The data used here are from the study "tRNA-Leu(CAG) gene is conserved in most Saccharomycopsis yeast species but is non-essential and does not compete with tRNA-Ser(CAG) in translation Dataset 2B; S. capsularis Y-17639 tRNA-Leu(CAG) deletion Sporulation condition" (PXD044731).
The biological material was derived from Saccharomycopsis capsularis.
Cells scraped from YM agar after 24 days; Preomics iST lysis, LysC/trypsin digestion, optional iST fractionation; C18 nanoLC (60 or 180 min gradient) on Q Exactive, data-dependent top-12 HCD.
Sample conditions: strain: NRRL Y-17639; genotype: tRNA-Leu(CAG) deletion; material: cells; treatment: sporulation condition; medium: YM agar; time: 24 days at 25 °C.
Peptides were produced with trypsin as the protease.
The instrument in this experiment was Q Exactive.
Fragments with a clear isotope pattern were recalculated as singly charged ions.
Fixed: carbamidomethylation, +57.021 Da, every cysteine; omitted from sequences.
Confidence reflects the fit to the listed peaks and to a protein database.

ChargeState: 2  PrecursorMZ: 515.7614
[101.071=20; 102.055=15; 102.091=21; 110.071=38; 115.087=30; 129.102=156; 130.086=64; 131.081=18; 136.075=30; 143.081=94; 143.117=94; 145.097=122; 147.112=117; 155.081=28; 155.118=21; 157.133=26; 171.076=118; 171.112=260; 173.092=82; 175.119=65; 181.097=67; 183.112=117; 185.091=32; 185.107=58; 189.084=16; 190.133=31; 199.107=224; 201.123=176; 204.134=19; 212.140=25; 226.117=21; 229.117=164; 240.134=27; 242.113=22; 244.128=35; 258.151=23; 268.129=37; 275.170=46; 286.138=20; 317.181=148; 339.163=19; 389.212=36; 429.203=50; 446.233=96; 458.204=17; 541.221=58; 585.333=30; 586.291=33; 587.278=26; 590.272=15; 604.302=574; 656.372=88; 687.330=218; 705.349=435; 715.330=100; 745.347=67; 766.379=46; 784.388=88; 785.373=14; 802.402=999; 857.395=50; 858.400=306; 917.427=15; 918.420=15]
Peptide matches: {"IDPTSAGNGAK": 0.99}
Formula: C42H71N13O17
Monoisotopic mass: 1029.5091 Da
Explained intensity: 63%
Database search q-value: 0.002
Order not fixed by the main ion series: S5-A6, G9-A10
Peaks accounted for:
129.102	y1-H2O
130.086	y1-NH3
147.112	y1
171.076	int(TS-H2O)
171.112	int(PT-CO)
181.097	int(PT-H2O)
189.084	int(TS)
199.107	int(PT)
201.123	a2
229.117	b2
268.129	int(PTS-H2O)
275.170	y3
286.138	int(PTS)
389.212	y4
429.203	y5-NH3
446.233	y5
586.291	y7-H2O
587.278	y7-NH3
604.302	y7
705.349	y8
784.388	y9-H2O
785.373	y9-NH3
802.402	y9
917.427	y10